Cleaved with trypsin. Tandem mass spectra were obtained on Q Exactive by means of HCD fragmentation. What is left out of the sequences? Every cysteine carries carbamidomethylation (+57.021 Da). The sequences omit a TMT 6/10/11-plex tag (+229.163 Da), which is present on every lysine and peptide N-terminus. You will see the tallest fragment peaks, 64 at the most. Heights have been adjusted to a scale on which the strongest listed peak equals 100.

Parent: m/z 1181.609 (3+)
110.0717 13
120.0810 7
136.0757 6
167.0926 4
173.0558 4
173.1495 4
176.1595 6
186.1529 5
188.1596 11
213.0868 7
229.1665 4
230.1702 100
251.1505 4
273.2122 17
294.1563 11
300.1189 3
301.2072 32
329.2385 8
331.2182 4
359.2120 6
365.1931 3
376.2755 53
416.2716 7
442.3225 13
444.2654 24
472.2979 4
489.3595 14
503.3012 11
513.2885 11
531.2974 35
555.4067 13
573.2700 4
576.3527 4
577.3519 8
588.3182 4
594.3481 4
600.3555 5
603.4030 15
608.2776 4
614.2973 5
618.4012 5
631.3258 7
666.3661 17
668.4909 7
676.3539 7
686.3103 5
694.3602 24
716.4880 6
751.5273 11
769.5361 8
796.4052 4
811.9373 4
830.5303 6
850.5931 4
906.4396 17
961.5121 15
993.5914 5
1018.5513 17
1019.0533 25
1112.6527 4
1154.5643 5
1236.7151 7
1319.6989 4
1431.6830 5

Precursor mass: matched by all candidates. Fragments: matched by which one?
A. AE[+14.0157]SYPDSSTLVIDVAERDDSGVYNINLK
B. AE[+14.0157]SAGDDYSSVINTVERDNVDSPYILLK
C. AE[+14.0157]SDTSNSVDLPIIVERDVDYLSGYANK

A, that is, AE[+14.0157]SYPDSSTLVIDVAERDDSGVYNINLK. A count of matched b and y ions gives 14 for A, 5 for B and 4 for C.

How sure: 0.90
Fragment annotation:
- 136.0757: immonium Y
- 213.0868: PD internal
- 230.1702: cleaved tag
- 273.2122: a1
- 300.1189: PDS internal
- 301.2072: b1
- 376.2755: y1
- 416.2716: a2
- 444.2654: b2
- 489.3595: y2
- 503.3012: a3
- 513.2885: b3-H2O
- 531.2974: b3
- 603.4030: y3
- 666.3661: a4
- 676.3539: b4-H2O
- 694.3602: b4
- 716.4880: y4
- 811.9373: y12++
- 830.5303: y5
- 906.4396: b6
- 961.5121: y15++
- 993.5914: y6
- 1236.7151: y9